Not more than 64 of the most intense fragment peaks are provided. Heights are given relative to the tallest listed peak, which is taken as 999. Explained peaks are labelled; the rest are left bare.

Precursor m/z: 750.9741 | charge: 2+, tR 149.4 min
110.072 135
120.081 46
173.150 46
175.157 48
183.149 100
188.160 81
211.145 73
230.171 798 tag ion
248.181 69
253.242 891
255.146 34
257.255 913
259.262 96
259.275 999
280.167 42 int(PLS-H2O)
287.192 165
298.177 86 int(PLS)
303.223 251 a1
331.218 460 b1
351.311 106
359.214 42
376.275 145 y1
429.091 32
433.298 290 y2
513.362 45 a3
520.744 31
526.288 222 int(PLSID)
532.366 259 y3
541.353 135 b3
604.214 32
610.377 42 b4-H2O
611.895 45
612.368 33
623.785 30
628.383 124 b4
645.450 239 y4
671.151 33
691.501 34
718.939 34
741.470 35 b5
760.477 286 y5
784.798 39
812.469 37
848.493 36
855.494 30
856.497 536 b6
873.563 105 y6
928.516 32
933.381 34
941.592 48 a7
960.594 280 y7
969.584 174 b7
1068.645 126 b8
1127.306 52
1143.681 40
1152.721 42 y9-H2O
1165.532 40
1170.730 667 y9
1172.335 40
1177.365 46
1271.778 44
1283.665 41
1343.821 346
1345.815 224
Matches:
1) (+229.16)-TPLSIDIVGK(+229.16) (prob. 99%)
PTMs: a TMT 6/10/11-plex tag on the N-terminus and a TMT 6/10/11-plex tag on K10
Formula: C63[13C]8H123N13[15N]2O19
Monoisotopic mass: 1499.9329 Da
Share of listed intensity explained: 51%
Backbone bonds with an ion: 8 of 9
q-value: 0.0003
From protein: Alanine--glyoxylate aminotransferase 2, mitochondrial (MGAL_10B072863, A0A8B6E375)
Protein positions: 210-219
Taxon: Mytilus galloprovincialis
Neutral mass: 1499.934 Da

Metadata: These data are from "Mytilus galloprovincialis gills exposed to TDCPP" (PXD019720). The sample is from Mytilus galloprovincialis. Experimental condition: run type: fraction series; material: gills; mixed conditions: control, solvent control (acetone) and TDCPP 10 µg/L at 7 and 28 days; extract: high pH reversed-phase peptide fraction; fraction: fraction 6. Enzyme: trypsin. Acquisition instrument: LTQ Orbitrap Elite.